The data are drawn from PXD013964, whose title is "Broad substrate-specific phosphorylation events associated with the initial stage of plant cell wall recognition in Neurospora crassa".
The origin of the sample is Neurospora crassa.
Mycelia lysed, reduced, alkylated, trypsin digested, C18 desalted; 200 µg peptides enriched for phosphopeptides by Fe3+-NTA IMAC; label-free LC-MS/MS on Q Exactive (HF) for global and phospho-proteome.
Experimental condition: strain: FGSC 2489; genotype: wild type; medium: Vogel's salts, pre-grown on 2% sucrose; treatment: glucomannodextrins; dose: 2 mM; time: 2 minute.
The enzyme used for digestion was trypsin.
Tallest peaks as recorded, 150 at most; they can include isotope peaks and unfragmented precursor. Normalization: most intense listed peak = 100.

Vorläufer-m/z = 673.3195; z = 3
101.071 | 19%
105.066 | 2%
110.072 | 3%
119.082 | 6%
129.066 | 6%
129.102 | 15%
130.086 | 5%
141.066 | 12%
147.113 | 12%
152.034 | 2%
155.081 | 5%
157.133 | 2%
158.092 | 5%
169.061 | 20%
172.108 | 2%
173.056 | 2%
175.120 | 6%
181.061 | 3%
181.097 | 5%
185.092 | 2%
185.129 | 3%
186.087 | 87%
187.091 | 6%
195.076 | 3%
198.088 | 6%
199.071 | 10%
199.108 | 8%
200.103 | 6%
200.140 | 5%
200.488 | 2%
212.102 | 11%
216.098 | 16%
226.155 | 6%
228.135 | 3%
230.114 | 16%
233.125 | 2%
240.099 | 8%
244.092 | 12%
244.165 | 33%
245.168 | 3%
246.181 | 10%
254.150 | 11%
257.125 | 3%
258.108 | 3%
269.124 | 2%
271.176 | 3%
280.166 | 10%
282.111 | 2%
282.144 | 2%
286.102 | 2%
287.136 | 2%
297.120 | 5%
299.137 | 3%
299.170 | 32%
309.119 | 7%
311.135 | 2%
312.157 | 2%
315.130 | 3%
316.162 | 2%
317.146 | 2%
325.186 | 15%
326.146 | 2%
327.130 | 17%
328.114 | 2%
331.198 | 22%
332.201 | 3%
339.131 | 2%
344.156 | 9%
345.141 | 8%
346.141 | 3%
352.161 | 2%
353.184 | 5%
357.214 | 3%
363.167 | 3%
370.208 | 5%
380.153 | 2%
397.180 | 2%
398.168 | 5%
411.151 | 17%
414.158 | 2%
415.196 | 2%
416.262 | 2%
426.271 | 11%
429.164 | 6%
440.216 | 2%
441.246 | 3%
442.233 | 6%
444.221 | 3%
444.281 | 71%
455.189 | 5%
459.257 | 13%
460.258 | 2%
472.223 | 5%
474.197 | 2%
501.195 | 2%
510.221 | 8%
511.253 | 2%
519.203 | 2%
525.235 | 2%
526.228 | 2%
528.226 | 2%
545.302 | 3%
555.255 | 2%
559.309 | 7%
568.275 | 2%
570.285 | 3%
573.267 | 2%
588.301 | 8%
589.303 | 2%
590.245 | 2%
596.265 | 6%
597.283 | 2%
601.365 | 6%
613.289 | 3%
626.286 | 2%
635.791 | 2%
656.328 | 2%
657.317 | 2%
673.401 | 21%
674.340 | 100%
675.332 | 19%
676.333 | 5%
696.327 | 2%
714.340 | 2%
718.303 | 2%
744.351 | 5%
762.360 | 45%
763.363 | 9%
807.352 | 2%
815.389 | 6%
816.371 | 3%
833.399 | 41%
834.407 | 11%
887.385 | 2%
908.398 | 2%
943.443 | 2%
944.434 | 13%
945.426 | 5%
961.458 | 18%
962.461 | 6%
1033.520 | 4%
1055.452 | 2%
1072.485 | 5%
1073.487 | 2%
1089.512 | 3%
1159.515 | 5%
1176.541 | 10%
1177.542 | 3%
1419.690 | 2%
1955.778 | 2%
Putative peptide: ANLADGATQSQQASSEQSPK
Estimated confidence: 99%
Calculated monoisotopic mass: 2016.9348 Da
Backbone bonds with an ion: 16 of 19
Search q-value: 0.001
Source protein: Succinate dehydrogenase [ubiquinone] iron-sulfur subunit, mitochondrial (tca-10, V5IQY5)
Location: 30-49
Organism: Neurospora crassa
Peptide ends: one end was not made by the enzyme
Peak labels: 101.071 -> immonium Q, 129.066 -> int(GA), 129.102 -> y1-H2O, 130.086 -> y1-NH3, 147.113 -> y1, 157.133 -> int(LA-CO), 158.092 -> a2, 169.061 -> b2-NH3, 172.108 -> int(QA-CO), 173.056 -> int(DG), 185.092 -> int(SP), 185.129 -> int(LA), 186.087 -> b2, 187.091 -> b2 iso1, 198.088 -> int(QS-H2O), 200.103 -> int(QA), 200.140 -> int(NL-CO), 212.102 -> int(TQ-H2O), 216.098 -> int(QS), 226.155 -> y2-H2O, 228.135 -> int(NL), 230.114 -> int(TQ), 240.099 -> int(EQ-H2O), 244.092 -> int(ADG), 244.165 -> y2, 245.168 -> y2 iso1, 257.125 -> int(QQ), 258.108 -> int(EQ), 269.124 -> int(QAS-H2O), 271.176 -> a3, 282.144 -> b3-NH3, 287.136 -> int(QAS), 299.137 -> int(TQS-H2O), 299.170 -> b3, 315.130 -> int(ADGA), 317.146 -> int(TQS), 326.146 -> int(QSQ-H2O), 327.130 -> int(SEQ-H2O), 331.198 -> y3, 332.201 -> y3 iso1, 344.156 -> int(QSQ), 345.141 -> int(SEQ), 346.141 -> int(SEQ) iso1, 353.184 -> b4-NH3, 370.208 -> b4, 415.196 -> int(SQQA), 441.246 -> y4-H2O, 442.233 -> y4-NH3, 459.257 -> y4, 460.258 -> y4 iso1, 472.223 -> y9-H2O(2+), 525.235 -> b6-NH3, 570.285 -> y5-H2O, 588.301 -> y5, 589.303 -> y5 iso1, 596.265 -> b7-NH3, 613.289 -> b7, 657.317 -> y6-H2O, 675.332 -> y6, 676.333 -> y6 iso1, 696.327 -> b8-H2O, 714.340 -> b8, 744.351 -> y7-H2O, 762.360 -> y7, 763.363 -> y7 iso1, 815.389 -> y8-H2O, 816.371 -> y8-NH3, 833.399 -> y8, 834.407 -> y8 iso1, 943.443 -> y9-H2O, 944.434 -> y9-NH3, 961.458 -> y9, 962.461 -> y9 iso1, 1072.485 -> y10-NH3, 1073.487 -> y10-NH3 iso1, 1089.512 -> y10, 1159.515 -> y11-NH3, 1176.541 -> y11, 1177.542 -> y11 iso1